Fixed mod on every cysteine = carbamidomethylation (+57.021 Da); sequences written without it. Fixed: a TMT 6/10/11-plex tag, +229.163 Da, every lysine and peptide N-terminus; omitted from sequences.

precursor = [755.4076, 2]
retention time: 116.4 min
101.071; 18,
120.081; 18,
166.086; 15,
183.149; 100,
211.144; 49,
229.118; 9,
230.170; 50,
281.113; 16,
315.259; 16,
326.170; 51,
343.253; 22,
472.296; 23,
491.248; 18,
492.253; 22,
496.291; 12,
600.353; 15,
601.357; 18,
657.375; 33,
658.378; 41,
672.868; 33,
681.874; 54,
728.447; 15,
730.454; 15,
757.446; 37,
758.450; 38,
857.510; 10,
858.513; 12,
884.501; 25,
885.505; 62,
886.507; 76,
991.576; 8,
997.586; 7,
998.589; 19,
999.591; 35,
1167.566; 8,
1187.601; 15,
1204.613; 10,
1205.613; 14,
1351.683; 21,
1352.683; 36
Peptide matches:
1) LEQGVQLPLDF, carrying a sodium ion in place of a proton (+21.982 Da) at an undetermined site (confidence 90%)
Source protein: BPI fold containing family A member 2 (BPIFA2, F7DU87); Position in protein: 239-249; Species: Equus caballus; Neutral mass: 1508.801 Da
Interpreted peaks:
m/z 230.170: intact tag
m/z 657.375: b4
m/z 884.501: b6
m/z 472.296: b2
m/z 343.253: b1
m/z 101.071: immonium Q
m/z 120.081: immonium F
m/z 315.259: a1
m/z 600.353: b3
m/z 166.086: y1
m/z 1167.566: y10
m/z 997.586: b7

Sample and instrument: The sample was sourced from Equus caballus. Recorded for this sample: material: saliva; mixed conditions: acute abdominal disease and healthy horses with pooled internal standard. Cleaved with trypsin. Data acquired on Q Exactive Plus.